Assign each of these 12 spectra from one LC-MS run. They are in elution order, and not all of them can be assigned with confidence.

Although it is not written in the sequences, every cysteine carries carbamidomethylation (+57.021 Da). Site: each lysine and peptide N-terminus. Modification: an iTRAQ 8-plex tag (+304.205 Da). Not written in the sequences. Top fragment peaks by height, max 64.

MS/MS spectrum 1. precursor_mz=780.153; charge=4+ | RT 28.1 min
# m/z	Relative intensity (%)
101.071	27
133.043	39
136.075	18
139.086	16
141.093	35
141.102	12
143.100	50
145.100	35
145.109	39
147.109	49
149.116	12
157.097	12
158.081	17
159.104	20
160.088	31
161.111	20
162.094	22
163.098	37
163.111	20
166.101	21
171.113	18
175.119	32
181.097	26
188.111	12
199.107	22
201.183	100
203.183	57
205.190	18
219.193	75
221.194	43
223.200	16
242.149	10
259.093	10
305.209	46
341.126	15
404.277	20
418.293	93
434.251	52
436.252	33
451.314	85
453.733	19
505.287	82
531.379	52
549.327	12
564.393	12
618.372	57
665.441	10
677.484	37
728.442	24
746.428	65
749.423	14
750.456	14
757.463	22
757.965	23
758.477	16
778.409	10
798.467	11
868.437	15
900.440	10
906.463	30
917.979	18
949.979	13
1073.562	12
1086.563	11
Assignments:
| m/z | ion |
|---|---|
| 101.07 | Q immonium |
| 133.04 | C(cam) immonium |
| 305.21 | tag ion |
| 434.25 | b1 |
| 451.31 | y1 |
| 505.29 | b2 |
| 564.39 | y2 |
| 618.37 | b3 |
| 665.44 | y3 |
| 746.43 | b4 |
| 906.46 | b5 |
Putative peptide: EALQCPTLVEDDRTGM(ox)SPETLK at M+3
Confidence: 90%
Formula: C117[13C]14H220N34[15N]2O46S2
Explained intensity: 26%
Bond coverage: 8 of 21
Protein: Alpha-1,4 glucan phosphorylase (MAE_20180, B0JXL3)
Species: Microcystis aeruginosa

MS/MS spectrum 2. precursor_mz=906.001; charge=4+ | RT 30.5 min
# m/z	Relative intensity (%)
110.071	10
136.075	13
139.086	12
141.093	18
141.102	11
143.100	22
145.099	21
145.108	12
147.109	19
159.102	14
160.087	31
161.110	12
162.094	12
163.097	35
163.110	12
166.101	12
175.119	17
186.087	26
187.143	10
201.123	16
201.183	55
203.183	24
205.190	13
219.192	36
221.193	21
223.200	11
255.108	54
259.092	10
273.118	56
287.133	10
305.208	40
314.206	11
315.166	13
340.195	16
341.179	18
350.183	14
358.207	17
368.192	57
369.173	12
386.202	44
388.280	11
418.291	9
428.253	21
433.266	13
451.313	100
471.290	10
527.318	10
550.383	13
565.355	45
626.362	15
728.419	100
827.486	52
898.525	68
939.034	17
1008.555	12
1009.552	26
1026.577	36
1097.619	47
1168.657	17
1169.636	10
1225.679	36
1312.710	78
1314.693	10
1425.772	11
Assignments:
| m/z | ion |
|---|---|
| 136.08 | Y immonium |
| 433.27 | b1 |
| 451.31 | y1 |
| 550.38 | y2 |
| 728.42 | b4-NH3 |
| 939.03 | b12-H2O++ |
| 1008.56 | y6 |
| 1009.55 | y6 13C |
Putative peptide: QLQAAGLTPDKYPVM(ox)SVSVAEEEVK at M+3
Confidence: 25%

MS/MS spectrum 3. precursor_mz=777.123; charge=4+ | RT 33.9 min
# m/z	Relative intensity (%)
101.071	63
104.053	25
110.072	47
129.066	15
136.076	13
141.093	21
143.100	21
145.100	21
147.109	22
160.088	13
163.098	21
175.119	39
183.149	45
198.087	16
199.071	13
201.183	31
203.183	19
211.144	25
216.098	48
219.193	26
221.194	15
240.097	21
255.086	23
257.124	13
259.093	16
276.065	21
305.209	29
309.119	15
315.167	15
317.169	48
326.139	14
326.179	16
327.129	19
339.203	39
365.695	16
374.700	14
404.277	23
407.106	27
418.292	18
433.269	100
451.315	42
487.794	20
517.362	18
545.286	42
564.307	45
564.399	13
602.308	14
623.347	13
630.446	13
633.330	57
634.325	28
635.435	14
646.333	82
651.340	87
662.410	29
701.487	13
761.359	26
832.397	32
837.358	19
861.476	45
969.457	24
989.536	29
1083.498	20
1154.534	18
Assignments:
| m/z | ion |
|---|---|
| 101.07 | Q immonium |
| 104.05 | M immonium |
| 110.07 | H immonium |
| 175.12 | y1 |
| 183.15 | PL-CO internal |
| 198.09 | QS-H2O internal |
| 211.14 | PL internal |
| 216.10 | QS internal |
| 257.12 | QQ internal |
| 276.07 | CD internal |
| 315.17 | SQV internal |
| 339.20 | PLQ internal |
| 407.11 | MCD internal |
| 433.27 | b1 |
| 545.29 | y4 |
| 564.31 | b2 |
| 623.35 | a3 |
| 633.33 | b3-H2O |
| 646.33 | y5 |
| 651.34 | b3 |
| 761.36 | y6 |
| 832.40 | y7 |
| 837.36 | y14++ |
| 861.48 | b5 |
| 969.46 | y8 |
| 989.54 | b6 |
| 1083.50 | y9 |
| 1154.53 | y10 |
Putative peptide: QMSPLQQSQVMCDLANHADTPICR at M+1
Confidence: 95%
Formula: C120[13C]7H210N39[15N]O42S4
Explained intensity: 59%
Bond coverage: 14 of 23
Protein: Water-soluble carotenoid protein (MAE_18910, B0JWN3)
Species: Microcystis aeruginosa

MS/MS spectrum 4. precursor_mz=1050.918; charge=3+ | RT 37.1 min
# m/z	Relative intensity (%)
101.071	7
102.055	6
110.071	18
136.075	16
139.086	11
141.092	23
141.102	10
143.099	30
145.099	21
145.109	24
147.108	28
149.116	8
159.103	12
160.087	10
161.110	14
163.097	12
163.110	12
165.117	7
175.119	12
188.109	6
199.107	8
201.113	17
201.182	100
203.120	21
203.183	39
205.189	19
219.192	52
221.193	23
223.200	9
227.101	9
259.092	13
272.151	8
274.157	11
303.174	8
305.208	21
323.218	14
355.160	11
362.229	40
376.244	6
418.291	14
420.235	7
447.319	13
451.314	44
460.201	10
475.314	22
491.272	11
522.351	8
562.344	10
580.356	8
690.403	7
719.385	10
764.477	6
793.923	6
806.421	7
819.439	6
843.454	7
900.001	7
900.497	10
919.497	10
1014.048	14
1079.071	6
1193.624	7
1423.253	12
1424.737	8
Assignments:
| m/z | ion |
|---|---|
| 101.07 | Q immonium |
| 102.06 | E immonium |
| 305.21 | tag ion |
| 362.23 | b1 |
| 447.32 | a2 |
| 451.31 | y1 |
| 475.31 | b2 |
| 562.34 | b3 |
| 580.36 | y2 |
| 690.40 | b4 |
| 764.48 | y4 |
| 793.92 | b12++ |
| 819.44 | b5 |
| 843.45 | b13++ |
| 900.00 | b14++ |
| 900.50 | b14++ 13C |
| 1014.05 | b16++ |
| 1193.62 | b19++ |
Putative peptide: GISQENASLRPEVILDETEALEK at M+1
Confidence: 99%
Formula: C122[13C]14H229N35[15N]2O47
Explained intensity: 24%
Bond coverage: 12 of 22
Protein: Cyanophycin synthetase (cphA, B0JJC6)
Species: Microcystis aeruginosa

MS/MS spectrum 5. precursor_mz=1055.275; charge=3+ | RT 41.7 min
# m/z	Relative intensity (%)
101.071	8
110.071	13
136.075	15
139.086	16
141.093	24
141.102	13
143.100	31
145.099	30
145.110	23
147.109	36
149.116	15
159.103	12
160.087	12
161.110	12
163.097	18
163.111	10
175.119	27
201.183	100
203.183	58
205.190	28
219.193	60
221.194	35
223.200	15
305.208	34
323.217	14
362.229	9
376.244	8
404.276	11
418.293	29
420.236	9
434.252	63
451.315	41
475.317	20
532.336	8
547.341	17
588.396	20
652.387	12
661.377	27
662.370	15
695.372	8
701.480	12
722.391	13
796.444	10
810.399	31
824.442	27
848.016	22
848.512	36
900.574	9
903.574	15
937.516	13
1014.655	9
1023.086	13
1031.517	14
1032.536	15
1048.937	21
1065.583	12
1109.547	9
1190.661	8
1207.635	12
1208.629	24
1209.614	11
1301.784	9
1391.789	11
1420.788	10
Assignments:
| m/z | ion |
|---|---|
| 101.07 | Q immonium |
| 136.08 | Y immonium |
| 305.21 | tag ion |
| 434.25 | b1 |
| 451.32 | y1 |
| 547.34 | b2 |
| 652.39 | y4 |
| 661.38 | b3 |
| 796.44 | a4 |
| 824.44 | b4 |
| 848.02 | y14-H2O++ |
| 848.51 | y14-NH3++ |
| 937.52 | b5 |
| 1048.94 | p-NH3+++ |
| 1065.58 | b6 |
| 1190.66 | b19-NH3++ |
Putative peptide: ELNYLQAAIETPQRPLAAIIGGSK at M+2
Confidence: 85%
Competing matches: ELNYLQAAIETPQ(deam)RPLAAIIGGSK at M+1 - 5%
The 1 Da shift has two readings: isotope or deamidation.
Formula: C128[13C]14H237N37[15N]2O41
Explained intensity: 28%
Bond coverage: 8 of 23
Protein: Phosphoglycerate kinase (pgk, B0JT86)
Species: Microcystis aeruginosa

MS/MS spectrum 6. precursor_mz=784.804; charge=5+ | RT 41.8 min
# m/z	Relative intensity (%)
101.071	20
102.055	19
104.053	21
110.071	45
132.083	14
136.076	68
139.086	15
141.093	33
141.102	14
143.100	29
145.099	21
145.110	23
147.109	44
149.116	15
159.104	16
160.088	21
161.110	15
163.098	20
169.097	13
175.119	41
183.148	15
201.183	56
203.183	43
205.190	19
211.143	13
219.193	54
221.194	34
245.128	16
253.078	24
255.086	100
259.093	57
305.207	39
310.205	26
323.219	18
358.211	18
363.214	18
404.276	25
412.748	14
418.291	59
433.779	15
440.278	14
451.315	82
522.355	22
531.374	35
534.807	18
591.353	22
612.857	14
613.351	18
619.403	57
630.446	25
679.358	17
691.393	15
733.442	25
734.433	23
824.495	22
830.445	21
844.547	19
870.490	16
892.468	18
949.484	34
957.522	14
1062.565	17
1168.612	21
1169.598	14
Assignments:
| m/z | ion |
|---|---|
| 102.06 | E immonium |
| 104.05 | M immonium |
| 136.08 | Y immonium |
| 310.21 | y3++ |
| 433.78 | b2++ |
| 451.32 | y1 |
| 522.36 | y2 |
| 613.35 | b5++ |
| 619.40 | y3 |
| 691.39 | b7++ |
| 734.43 | y4 |
| 892.47 | b11-NH3++ |
Putative peptide: EKPFN(deam)VGYNAATGEFSDMFEAGIVDPAK at M+2
Confidence: 80%
Competing matches: EKPFNVGYN(deam)AATGEFSDMFEAGIVDPAK at M+2 - 5%
Protein: Chaperonin GroEL (groEL1, B0JUI2)
Species: Microcystis aeruginosa

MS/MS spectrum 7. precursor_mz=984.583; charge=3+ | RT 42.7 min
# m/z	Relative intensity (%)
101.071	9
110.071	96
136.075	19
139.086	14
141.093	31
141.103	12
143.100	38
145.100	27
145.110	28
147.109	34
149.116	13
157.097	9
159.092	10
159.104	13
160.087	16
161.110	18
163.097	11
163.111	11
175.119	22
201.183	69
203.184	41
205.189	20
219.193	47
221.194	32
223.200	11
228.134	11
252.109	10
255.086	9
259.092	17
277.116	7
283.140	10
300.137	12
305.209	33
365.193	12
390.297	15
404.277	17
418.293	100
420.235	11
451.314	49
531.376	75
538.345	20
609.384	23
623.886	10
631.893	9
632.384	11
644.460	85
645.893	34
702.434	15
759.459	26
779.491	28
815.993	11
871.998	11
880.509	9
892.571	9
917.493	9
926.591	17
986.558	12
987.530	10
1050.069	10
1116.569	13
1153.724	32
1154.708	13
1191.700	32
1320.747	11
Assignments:
| m/z | ion |
|---|---|
| 110.07 | H immonium |
| 228.13 | NI internal |
| 252.11 | NH internal |
| 283.14 | PAN internal |
| 300.14 | PMA internal |
| 305.21 | tag ion |
| 365.19 | INH internal |
| 390.30 | a1 |
| 418.29 | b1 |
| 451.31 | y1 |
| 531.38 | b2 |
| 538.35 | y2 |
| 609.38 | y3 |
| 644.46 | b3 |
| 645.89 | b9++ |
| 702.43 | b10++ |
| 759.46 | b11++ |
| 779.49 | y5 |
| 815.99 | b12++ |
| 872.00 | b13-NH3++ |
| 880.51 | b13++ |
| 892.57 | y6 |
| 926.59 | b6 |
| 1153.72 | b8 |
| 1191.70 | y9 |
| 1320.75 | y10 |
Putative peptide: LIIPANINHLNLEPMAIGIASK at M+1
Confidence: 99%
Formula: C120[13C]14H228N34[15N]2O35S
Explained intensity: 52%
Bond coverage: 15 of 21
Protein: Phosphomethylpyrimidine synthase (thiC, B0JSK4)
Species: Microcystis aeruginosa

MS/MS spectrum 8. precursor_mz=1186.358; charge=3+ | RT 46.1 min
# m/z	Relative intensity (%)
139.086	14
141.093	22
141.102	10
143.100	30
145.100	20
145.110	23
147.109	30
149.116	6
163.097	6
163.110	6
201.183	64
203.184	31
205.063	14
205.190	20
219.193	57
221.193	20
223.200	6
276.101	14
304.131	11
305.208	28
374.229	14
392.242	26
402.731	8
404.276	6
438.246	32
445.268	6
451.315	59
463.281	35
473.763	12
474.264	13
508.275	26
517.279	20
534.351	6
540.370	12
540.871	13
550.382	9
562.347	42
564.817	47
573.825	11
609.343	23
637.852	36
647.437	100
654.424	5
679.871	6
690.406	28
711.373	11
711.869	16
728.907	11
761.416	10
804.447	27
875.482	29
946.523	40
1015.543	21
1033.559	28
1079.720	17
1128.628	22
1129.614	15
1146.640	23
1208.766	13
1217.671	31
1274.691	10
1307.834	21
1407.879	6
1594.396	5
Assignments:
| m/z | ion |
|---|---|
| 205.06 | GM(ox) internal |
| 276.10 | AGM(ox) internal |
| 304.13 | GM(ox)V internal |
| 305.21 | tag ion |
| 392.24 | b1 |
| 445.27 | b2-H2O |
| 451.32 | y1 |
| 463.28 | b2 |
| 534.35 | a3 |
| 540.37 | y4++ |
| 540.87 | y4++ 13C |
| 550.38 | y2 |
| 562.35 | b3 |
| 647.44 | y3 |
| 654.42 | y6++ |
| 690.41 | b4 |
| 804.45 | b5 |
| 875.48 | b6 |
| 946.52 | b7 |
| 1015.54 | b8-H2O |
| 1033.56 | b8 |
| 1128.63 | b9-H2O |
| 1129.61 | b9-NH3 |
| 1146.64 | b9 |
| 1208.77 | y5 |
| 1217.67 | b10 |
| 1274.69 | b11 |
| 1307.83 | y6 |
Putative peptide: SAVQNAASIAGM(ox)VLTTEALVVEKPVK at M+2
Confidence: 99%
Formula: C136[13C]21H272N39[15N]3O47S
Explained intensity: 50%
Bond coverage: 17 of 25
Protein: Chaperonin GroEL (groEL2, B0JMZ9)
Species: Microcystis aeruginosa

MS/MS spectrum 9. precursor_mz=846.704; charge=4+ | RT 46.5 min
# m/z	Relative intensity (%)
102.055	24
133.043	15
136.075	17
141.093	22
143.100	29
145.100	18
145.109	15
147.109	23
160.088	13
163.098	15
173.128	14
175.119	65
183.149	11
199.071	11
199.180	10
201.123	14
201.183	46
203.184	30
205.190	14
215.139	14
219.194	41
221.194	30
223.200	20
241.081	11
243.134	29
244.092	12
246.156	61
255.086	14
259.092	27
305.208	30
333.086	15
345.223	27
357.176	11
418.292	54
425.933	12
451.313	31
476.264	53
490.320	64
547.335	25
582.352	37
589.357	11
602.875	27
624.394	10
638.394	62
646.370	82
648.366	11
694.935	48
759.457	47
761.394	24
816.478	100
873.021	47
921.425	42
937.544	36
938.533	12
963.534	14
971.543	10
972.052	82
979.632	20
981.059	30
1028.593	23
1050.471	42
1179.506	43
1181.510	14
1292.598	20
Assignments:
| m/z | ion |
|---|---|
| 102.06 | E immonium |
| 133.04 | C(cam) immonium |
| 173.13 | SI-CO internal |
| 175.12 | y1 |
| 201.12 | SI internal |
| 215.14 | IE-CO internal |
| 241.08 | EE-H2O internal |
| 243.13 | IE internal |
| 244.09 | EN internal |
| 246.16 | y2 |
| 259.09 | EE internal |
| 305.21 | tag ion |
| 333.09 | CDG internal |
| 345.22 | y3 |
| 357.18 | IEN internal |
| 418.29 | b1 |
| 490.32 | b3++ |
| 547.34 | b2 |
| 602.88 | b5++ |
| 638.39 | b6++ |
| 694.94 | b7++ |
| 759.46 | b8++ |
| 816.48 | b9++ |
| 873.02 | b10++ |
| 937.54 | b11++ |
| 972.05 | b12-H2O++ |
| 979.63 | b3 |
| 981.06 | b12++ |
| 1028.59 | b13-H2O++ |
Putative peptide: IEKPQAIENLESIIEECDGIM(ox)VAR at M+2
Confidence: 98%
Formula: C131[13C]14H245N37[15N]2O48S2
Explained intensity: 55%
Bond coverage: 14 of 23
Protein: Pyruvate kinase (MAE_55440, B0JGV0)
Species: Microcystis aeruginosa

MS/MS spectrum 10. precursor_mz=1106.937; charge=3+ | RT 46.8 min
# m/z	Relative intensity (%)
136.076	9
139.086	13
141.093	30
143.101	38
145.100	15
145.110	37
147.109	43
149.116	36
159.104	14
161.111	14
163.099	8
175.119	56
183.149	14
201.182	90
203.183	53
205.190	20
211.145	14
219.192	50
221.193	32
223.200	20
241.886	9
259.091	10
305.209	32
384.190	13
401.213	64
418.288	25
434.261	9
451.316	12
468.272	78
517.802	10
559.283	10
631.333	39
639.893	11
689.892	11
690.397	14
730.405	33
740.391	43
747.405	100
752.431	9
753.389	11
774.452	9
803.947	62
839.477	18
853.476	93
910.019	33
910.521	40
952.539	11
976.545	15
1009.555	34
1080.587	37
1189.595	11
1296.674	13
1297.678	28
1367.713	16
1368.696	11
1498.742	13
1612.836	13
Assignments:
| m/z | ion |
|---|---|
| 136.08 | Y immonium |
| 175.12 | y1 |
| 183.15 | LP-CO internal |
| 211.15 | LP internal |
| 305.21 | tag ion |
| 384.19 | y3-NH3 |
| 401.21 | y3 |
| 468.27 | b1 |
| 631.33 | b2 |
| 689.89 | b6++ |
| 690.40 | b6++ 13C |
| 730.41 | b3 |
| 740.39 | y6 |
| 747.41 | b7++ |
| 803.95 | b8++ |
| 853.48 | y7 |
| 910.02 | b10++ |
| 910.52 | b10++ 13C |
| 952.54 | y8 |
| 1009.56 | y9 |
| 1080.59 | y10 |
| 1296.67 | y12 |
| 1297.68 | y12 13C |
| 1367.71 | y13 |
| 1498.74 | y14 |
Putative peptide: YYVTKDDLVIMASEAGVLPIEPER at M+2
Confidence: 99%
Formula: C136[13C]14H242N34[15N]2O45S
Explained intensity: 56%
Bond coverage: 16 of 23
Protein: NADH-dependent glutamate synthase large subunit (gltB, B0JQB9)
Species: Microcystis aeruginosa

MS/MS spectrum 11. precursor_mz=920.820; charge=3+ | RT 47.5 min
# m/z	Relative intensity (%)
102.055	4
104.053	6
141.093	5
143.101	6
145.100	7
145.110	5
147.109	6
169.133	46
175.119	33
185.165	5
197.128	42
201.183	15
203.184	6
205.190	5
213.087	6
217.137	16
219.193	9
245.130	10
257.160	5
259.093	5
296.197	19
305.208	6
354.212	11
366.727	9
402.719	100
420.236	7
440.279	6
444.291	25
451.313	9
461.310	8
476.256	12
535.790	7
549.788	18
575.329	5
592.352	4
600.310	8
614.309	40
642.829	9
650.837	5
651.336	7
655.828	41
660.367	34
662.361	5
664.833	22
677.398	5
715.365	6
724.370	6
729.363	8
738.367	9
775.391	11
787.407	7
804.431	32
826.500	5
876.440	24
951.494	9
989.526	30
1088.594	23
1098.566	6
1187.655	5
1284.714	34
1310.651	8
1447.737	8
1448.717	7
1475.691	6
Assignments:
| m/z | ion |
|---|---|
| 102.06 | E immonium |
| 104.05 | M immonium |
| 169.13 | PV-CO internal |
| 175.12 | y1 |
| 197.13 | PV internal |
| 213.09 | PN(deam) internal |
| 245.13 | FP internal |
| 257.16 | y2-NH3 |
| 296.20 | PVV internal |
| 402.72 | b4++ |
| 444.29 | y4 |
| 461.31 | b1 |
| 476.26 | b5++ |
| 535.79 | y10-H2O++ |
| 549.79 | b6++ |
| 575.33 | b2-NH3 |
| 592.35 | b2 |
| 614.31 | b7++ |
| 655.83 | b8-H2O++ |
| 660.37 | y6 |
| 664.83 | b8++ |
| 729.36 | b9-H2O++ |
| 738.37 | b9++ |
| 775.39 | y7 |
| 787.41 | b4-NH3 |
| 804.43 | b4 |
| 876.44 | y8 |
| 951.49 | b5 |
| 989.53 | y9 |
| 1088.59 | y10 |
| 1098.57 | b6 |
| 1187.66 | y11 |
| 1284.71 | y12 |
| 1310.65 | b8-H2O |
Putative peptide: RMPN(deam)FFETFPVVLTDSEGIVR at M+1
Confidence: 90%
Formula: C119[13C]7H195N30[15N]O36S
Explained intensity: 76%
Bond coverage: 16 of 20
Protein: Photosystem II CP47 reaction center protein (psbB, B0JLU7)
Species: Microcystis aeruginosa

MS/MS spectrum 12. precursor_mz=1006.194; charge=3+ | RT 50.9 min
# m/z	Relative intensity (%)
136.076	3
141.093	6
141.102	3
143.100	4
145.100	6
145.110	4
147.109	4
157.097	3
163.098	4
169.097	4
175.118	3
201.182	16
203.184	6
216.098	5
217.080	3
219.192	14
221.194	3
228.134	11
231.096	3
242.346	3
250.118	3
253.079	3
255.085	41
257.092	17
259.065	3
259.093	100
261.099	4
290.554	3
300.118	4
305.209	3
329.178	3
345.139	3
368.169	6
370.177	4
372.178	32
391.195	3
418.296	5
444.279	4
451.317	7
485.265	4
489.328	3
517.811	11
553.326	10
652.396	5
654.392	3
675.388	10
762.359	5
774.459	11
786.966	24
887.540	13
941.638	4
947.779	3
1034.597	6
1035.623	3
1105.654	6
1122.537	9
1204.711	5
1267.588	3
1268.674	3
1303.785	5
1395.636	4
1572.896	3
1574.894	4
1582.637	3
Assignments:
| m/z | ion |
|---|---|
| 136.08 | Y immonium |
| 175.12 | y1 |
| 305.21 | tag ion |
| 370.18 | y6++ |
| 418.30 | b1 |
| 489.33 | b2 |
| 675.39 | b4 |
| 774.46 | b5 |
| 887.54 | b6 |
| 1034.60 | b7 |
| 1105.65 | b8 |
| 1122.54 | y10 |
| 1204.71 | b9 |
Putative peptide: LAGEVIFAVTDTVGAGSPASQAAMQYR at M+2
Confidence: 90%
Formula: C125[13C]7H212N35[15N]O42S
Explained intensity: 16%
Bond coverage: 11 of 26
Protein: Porin type major outer membrane protein (MAE_06090, B0JPC0)
Species: Microcystis aeruginosa

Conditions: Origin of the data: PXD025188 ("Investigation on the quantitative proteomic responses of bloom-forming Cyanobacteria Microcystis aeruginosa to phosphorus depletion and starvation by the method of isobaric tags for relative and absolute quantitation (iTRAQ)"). Organism of origin: Microcystis aeruginosa. Recorded for this sample: strain: FACHB-905; material: cells; medium: BG-11 with varied phosphorus; time: 7 days; mixed conditions: phosphorus 5.4 mg/L (2 replicates), 0.054 mg/L (3 replicates), 0 mg/L (3 replicates); fraction: SCX fraction 9. The peptides result from digestion with trypsin. Data were collected with HCD fragmentation on Q Exactive HF.